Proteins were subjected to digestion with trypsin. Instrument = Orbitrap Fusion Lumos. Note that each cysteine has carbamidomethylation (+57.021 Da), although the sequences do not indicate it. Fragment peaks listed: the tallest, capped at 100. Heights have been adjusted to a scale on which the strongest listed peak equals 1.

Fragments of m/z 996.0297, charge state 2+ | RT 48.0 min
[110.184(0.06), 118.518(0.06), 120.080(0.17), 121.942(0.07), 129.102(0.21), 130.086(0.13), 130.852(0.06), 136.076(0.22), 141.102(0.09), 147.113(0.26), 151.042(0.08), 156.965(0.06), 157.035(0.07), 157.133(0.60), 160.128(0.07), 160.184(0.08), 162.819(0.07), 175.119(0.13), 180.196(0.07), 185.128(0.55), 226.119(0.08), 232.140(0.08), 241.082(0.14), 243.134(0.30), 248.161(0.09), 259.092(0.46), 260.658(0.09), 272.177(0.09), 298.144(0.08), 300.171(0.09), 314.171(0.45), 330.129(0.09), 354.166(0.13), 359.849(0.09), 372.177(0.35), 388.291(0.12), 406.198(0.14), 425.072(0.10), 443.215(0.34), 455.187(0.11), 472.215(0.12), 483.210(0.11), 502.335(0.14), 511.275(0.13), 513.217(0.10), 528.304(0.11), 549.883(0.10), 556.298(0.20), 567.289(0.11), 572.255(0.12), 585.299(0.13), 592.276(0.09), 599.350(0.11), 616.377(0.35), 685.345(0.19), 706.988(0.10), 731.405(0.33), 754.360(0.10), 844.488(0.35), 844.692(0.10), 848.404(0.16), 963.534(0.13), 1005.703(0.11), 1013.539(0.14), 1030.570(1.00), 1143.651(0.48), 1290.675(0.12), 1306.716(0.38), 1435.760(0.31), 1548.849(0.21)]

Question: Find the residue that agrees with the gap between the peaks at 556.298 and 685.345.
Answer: Measured gap 129.047 versus residue mass 129.043: a match to glutamate (E).

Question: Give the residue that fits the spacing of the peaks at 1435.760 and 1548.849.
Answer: Spacing 113.089 -> leucine or isoleucine (L/I), residue mass 113.084.

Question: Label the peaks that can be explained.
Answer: 147.113 y1 +K, 388.291 y3 +KL, 502.335 y4 +N, 616.377 y5 +N, 731.405 y6 +D, 844.488 y7 +I, 1030.570 y8 +W, 1143.651 y9 +I, 1306.716 y10 +Y, 1435.760 y11 +E, 1548.849 y12 +L, 185.128 b2 +AL, 314.171 b3 +E, 443.215 b4 +E, 556.298 b5 +L, 685.345 b6 +E, 848.404 b7 +Y, 129.102 y1-H2O, 130.086 y1-NH3, 599.350 y5-NH3, 1013.539 y8-NH3, 157.133 a2, 528.304 a5, 241.082 int. EE-H2O, 243.134 int. LE, 259.092 int. EE, 272.177 int. IW-CO, 300.171 int. IW, 354.166 int. LEE-H2O, 372.177 int. LEE, 406.198 int. LEY, 472.215 int. DNNK, 592.276 int. EYIW, 136.076 imm. Y

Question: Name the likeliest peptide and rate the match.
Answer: ALEELEYIWIDNNKLK
How sure: 0.99

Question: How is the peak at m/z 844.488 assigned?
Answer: Ion y7 is the peak at m/z 844.488: the last 7 residues (IDNNKLK), charge 1+.